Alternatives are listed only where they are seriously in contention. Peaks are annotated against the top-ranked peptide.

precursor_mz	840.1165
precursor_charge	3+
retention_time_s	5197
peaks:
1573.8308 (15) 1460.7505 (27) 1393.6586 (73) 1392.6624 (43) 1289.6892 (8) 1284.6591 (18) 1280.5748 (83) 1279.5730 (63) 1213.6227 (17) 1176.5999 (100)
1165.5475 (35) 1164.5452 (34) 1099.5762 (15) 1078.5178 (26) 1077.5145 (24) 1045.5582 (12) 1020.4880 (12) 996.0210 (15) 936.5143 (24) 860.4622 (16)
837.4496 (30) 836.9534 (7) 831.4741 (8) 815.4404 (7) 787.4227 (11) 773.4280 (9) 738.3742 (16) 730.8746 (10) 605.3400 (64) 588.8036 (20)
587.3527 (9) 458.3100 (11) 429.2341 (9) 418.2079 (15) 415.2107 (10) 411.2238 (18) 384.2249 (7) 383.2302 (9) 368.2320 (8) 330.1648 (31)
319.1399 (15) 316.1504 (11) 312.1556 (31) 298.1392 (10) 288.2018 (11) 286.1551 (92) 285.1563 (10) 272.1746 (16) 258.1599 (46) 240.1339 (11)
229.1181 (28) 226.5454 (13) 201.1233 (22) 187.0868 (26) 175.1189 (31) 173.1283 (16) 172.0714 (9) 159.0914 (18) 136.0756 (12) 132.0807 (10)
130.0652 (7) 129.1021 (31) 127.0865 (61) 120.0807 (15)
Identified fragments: 175.1189 y1, 288.2018 y2, 605.3400 y5, 1176.5999 y11, 588.8036 y11^2, 1289.6892 y12, 1460.7505 y14, 730.8746 y14^2, 1573.8308 y15, 787.4227 y15^2, 836.9534 y16^2, 996.0210 y19^2, 1045.5582 y20^2, 229.1181 b2, 330.1648 b3, 429.2341 b4, 312.1556 b3-H2O, 411.2238 b4-H2O, 201.1233 a2, 285.1563 internal IGN, 298.1392 internal DTV-H2O, 316.1504 internal DTV, 319.1399 internal GNF, 384.2249 internal VIGN, 418.2079 internal VGNF, 120.0807 imm(F), 136.0756 imm(Y)
Leading candidate: IDTVVGNFVIGNIPSGSKDPYGLR [uncertain]; or IDTVVGNFVIGNLPSGSKDPYGLR [uncertain]
The sequence fits with Ile and with Leu.
Measured neutral mass: 2517.328 Da

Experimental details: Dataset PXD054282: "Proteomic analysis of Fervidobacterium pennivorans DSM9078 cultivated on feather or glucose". Sample origin: Fervidobacterium pennivorans DSM 9078. Recorded for this sample: strain: DSM 9078; genome: CP003260. Proteolysis: trypsin. For these measurements the instrument was Orbitrap Exploris 480.